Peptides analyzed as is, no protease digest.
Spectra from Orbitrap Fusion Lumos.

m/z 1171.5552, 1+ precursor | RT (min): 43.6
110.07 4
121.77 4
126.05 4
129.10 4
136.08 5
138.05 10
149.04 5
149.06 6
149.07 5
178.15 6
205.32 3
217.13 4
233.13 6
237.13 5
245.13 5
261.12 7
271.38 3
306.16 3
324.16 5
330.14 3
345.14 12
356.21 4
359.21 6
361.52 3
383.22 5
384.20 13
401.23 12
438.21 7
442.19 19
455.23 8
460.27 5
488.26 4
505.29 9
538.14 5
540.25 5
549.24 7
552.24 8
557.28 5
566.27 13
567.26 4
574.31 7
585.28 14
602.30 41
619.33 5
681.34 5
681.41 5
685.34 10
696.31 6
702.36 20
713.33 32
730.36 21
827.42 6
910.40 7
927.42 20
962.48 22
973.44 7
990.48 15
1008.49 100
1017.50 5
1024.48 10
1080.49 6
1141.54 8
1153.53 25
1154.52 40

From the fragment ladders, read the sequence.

The precursor at m/z 1171.5552 with charge 1+ has a neutral mass of 1170.548 Da.

Here is the y series, read from the C-terminus and starting from water plus a proton (19.018):
y2 345.14: +326.12 = maybe Y + Y
y3 442.19: +97.05 = P
y? 927.42: +485.23 = a gap (residues unknown)
y? 1024.48: +97.06 = P
Spacing between the final y ion and MH+: 147.08 = F

We read the b series from the N-terminus, starting from a proton (1.007):
b2 245.13: +244.12 = a gap (could be F + P, or L/I + M, in either order)
b3 401.23: +156.10 = R
b4 488.26: +87.03 = S
b5 602.30: +114.04 = N
b6 730.36: +128.06 = Q
b7 827.42: +97.06 = P
b8 990.48: +163.06 = Y
From the final b ion to the whole peptide (MH+ minus water): 163.06 = Y

The matching sequence is FPRSNQPYY, which has a calculated mass of 1170.546 Da.

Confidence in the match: 99%
Peak assignments:
345.14,y2+
442.19,y3+
927.42,y7+
1024.48,y8+
245.13,b2+
401.23,b3+
488.26,b4+
602.30,b5+
730.36,b6+
827.42,b7+
990.48,b8+
552.24,y4-H2O+
910.40,y7-NH3+
585.28,b5-NH3+
713.33,b6-NH3+
973.44,b8-NH3+
217.13,a2+
460.27,a4+
574.31,a5+
702.36,a6+
962.48,a8+
1153.53,p-H2O+
1154.52,p-NH3+
233.13,PY-CO internal
261.12,PY internal
330.14,SNQ internal
455.23,PRSN internal
136.08,imm Y